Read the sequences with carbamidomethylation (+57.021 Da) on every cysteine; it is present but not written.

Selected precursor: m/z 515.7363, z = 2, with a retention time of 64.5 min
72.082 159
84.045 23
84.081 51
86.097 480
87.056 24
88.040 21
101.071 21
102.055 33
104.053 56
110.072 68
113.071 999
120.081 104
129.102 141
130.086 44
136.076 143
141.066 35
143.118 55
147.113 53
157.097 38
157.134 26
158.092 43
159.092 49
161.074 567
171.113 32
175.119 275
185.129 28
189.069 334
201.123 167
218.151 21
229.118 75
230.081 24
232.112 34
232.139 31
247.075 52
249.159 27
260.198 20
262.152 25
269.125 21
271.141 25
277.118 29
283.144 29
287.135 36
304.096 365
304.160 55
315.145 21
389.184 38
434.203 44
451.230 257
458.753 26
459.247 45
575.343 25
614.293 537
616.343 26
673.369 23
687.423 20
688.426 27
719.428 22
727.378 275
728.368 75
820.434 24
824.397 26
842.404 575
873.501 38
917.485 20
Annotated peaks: 175.12 is y1 +R, 304.16 is y2 +E, 451.23 is y3 +F, 614.29 is y4 +Y, 727.38 is y5 +L, 842.40 is y6 +D, 189.07 is b2 +GM, 304.10 is b3 +D, 158.09 is y1-NH3, 287.14 is y2-NH3, 434.20 is y3-NH3, 824.40 is y6-H2O, 161.07 is a2, 201.12 is int. DL-CO, 229.12 is int. DL, 247.08 is int. MD, 277.12 is int. FE, 84.05 is immonium E-H2O, 86.10 is immonium L/I, 88.04 is immonium D, 102.06 is immonium E, 104.05 is immonium M, 120.08 is immonium F, 136.08 is immonium Y
Interpretation: GMDLYFER
How sure: 0.75
Close rivals: GMDIYFER (prob. 0.20)
The I/L forms fit the peaks equally well.

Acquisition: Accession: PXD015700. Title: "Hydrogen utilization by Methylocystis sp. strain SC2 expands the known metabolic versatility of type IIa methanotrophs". The sample material stems from Methylocystis hydrogenophila. Sample conditions: strain: SC2; material: cells. Proteins were subjected to digestion with trypsin. The measurements were made on Q Exactive.